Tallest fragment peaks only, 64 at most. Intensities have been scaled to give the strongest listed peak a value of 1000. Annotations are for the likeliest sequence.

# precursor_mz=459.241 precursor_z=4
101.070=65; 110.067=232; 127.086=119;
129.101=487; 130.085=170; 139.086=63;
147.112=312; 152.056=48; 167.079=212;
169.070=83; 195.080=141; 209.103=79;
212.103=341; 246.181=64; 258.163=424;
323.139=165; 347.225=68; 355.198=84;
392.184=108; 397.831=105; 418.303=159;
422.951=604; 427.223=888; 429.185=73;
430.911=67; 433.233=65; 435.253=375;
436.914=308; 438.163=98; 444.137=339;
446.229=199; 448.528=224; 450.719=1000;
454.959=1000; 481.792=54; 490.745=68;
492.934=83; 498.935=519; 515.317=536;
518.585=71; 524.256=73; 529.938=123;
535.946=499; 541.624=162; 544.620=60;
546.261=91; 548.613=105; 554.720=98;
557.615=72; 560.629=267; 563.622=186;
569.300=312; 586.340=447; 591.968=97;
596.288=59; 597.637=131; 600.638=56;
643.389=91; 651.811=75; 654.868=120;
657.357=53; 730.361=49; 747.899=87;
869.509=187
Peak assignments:
- 515.32: y(5)
- 498.94: y(14)^3
- 129.10: y(1)-H2O
- 586.34: y(11)^2
- 258.16: y(5)^2
- 435.25: y(8)^2
- 212.10: b(2)
- 147.11: y(1)
- 436.91: y(12)^3
- 560.63: y(16)^3
- 869.51: y(8)
- 130.09: y(1)-NH3
- 323.14: b(3)-NH3
- 541.62: y(15)^3
- 654.87: y(12)^2
- 127.09: a(1)
- 438.16: b(4)-NH3
- 747.90: y(14)^2
- 355.20: int KPE
- 651.81: b(12)-NH3^2
- 347.23: y(3)
- 101.07: imm. Q
- 246.18: y(2)
Top hit: [Delta:H(2)C(2)]-QGQDAHSSKPEKPATVK
Confidence: more likely than not
Alternatives: none found

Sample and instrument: The sample under study is from Heligmosomoides polygyrus bakeri. The sample: material: excretory-secretory products; time: L4 stage (6 days post infection). The proteins had been digested by trypsin. Instrument = LTQ Orbitrap Elite.